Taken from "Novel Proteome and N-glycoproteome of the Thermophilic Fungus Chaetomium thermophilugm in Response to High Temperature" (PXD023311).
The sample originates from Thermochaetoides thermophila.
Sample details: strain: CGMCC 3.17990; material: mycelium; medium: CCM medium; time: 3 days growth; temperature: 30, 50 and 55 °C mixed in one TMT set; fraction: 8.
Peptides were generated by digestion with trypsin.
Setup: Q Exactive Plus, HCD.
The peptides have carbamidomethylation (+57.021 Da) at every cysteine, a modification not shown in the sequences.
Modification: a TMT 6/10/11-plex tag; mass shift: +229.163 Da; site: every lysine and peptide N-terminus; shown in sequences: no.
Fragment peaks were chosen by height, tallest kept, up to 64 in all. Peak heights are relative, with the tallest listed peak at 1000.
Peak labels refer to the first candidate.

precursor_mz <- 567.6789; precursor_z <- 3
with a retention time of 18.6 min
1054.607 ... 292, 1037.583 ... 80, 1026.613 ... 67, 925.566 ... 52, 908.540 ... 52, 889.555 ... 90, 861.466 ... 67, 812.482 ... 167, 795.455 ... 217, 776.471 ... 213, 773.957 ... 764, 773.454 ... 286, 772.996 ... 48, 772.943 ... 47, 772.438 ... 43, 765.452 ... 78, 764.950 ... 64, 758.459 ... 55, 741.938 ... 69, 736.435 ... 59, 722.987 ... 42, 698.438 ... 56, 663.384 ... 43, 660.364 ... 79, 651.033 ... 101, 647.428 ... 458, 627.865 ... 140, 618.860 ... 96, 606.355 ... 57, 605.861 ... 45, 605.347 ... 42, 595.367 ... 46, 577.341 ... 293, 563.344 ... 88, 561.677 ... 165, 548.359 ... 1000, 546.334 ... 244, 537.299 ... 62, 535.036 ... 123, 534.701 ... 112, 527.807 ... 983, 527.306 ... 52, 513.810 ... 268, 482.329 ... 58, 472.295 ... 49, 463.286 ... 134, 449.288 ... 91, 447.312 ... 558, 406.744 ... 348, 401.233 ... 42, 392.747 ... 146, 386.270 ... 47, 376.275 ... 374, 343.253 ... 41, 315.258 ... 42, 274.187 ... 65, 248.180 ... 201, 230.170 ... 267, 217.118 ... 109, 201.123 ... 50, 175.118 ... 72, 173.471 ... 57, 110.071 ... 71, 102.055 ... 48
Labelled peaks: 376.275 = y1, 447.312 = y2, 548.359 = y3, 647.428 = y4, 776.471 = y5, 889.555 = y6, 386.270 = b1, 812.482 = b5, 406.744 = b5++, 925.566 = b6, 463.286 = b6++, 1054.607 = b7, 527.807 = b7++, 577.341 = b8++, 627.865 = b9++, 663.384 = b10++, 758.459 = y5-H2O, 482.329 = b2-NH3, 795.455 = b5-NH3, 908.540 = b6-NH3, 1037.583 = b7-NH3, 618.860 = b9-H2O++, 1026.613 = a7, 561.677 = p-H2O+++, 201.123 = internal VT, 102.055 = imm(E), 230.170 = tag ion
Candidates:
#1 RLPSELEVTAK	99%
Molecular formula: C70[13C]8H135N17[15N]2O22; Calculated monoisotopic mass: 1700.0238 Da; Protein's organism: Chaetomium thermophilum; Order taken from the database: L2-E5